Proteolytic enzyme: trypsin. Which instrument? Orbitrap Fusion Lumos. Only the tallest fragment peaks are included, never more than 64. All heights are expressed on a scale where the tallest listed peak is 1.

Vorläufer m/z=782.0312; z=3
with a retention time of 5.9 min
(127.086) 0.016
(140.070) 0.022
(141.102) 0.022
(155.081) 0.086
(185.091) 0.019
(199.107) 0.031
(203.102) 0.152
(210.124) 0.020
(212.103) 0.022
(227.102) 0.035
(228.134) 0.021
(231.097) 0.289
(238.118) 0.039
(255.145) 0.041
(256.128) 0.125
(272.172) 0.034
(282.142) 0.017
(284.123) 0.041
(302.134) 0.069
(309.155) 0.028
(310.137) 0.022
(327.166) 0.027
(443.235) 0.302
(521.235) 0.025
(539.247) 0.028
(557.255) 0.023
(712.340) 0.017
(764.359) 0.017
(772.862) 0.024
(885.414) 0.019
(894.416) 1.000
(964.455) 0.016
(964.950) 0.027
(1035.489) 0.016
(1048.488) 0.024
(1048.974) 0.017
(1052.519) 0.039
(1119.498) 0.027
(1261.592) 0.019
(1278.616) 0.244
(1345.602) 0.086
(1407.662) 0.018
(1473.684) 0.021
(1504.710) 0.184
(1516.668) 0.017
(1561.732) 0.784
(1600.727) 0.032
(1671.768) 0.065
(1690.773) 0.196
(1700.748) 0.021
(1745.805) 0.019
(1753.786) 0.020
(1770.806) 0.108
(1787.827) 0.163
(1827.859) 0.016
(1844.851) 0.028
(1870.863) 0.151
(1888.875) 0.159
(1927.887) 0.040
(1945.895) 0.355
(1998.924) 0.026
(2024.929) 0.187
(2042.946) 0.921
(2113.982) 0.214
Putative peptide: TEAPGTPEGPEPERPSPGDGNPR, probability 0.99
Modified residues: none | Calculated mass: 2343.0727 Da | Mass error: -0.4 ppm | Intensity explained: 91% | Bond coverage: 14 of 22 | Precursor neutral mass: 2343.072 Da | Stretches of unproven order: T1-E2, P12-E13, R14-S16, P17-D19, G20-N21, P22-R23
Fragment matches: [(272.17, "y2"), (443.24, "y4"), (712.34, "y7"), (1052.52, "y10"), (1278.62, "y12"), (1407.66, "y13"), (1504.71, "y14"), (1561.73, "y15"), (1690.77, "y16"), (1787.83, "y17"), (894.42, "y17^2"), (1888.88, "y18"), (1945.90, "y19"), (2042.95, "y20"), (2113.98, "y21"), (231.10, "b2"), (302.13, "b3"), (557.26, "b6"), (255.15, "y2-17"), (1035.49, "y10-17"), (1261.59, "y12-17"), (772.86, "y15-17^2"), (1770.81, "y17-17"), (1870.86, "y18-18"), (1927.89, "y19-18"), (2024.93, "y20-18"), (1048.49, "y21-18^2"), (1048.97, "y21-17^2"), (284.12, "b3-18"), (539.25, "b6-18"), (764.36, "b15-18^2"), (203.10, "a2"), (127.09, "int(PG-28)"), (155.08, "int(PG)"), (185.09, "int(PS)"), (199.11, "int(TP)"), (212.10, "int(NP)"), (227.10, "int(PE)"), (238.12, "int(PGT-18)"), (256.13, "int(PGT)"), (282.14, "int(PSP)"), (327.17, "int(APGT)")]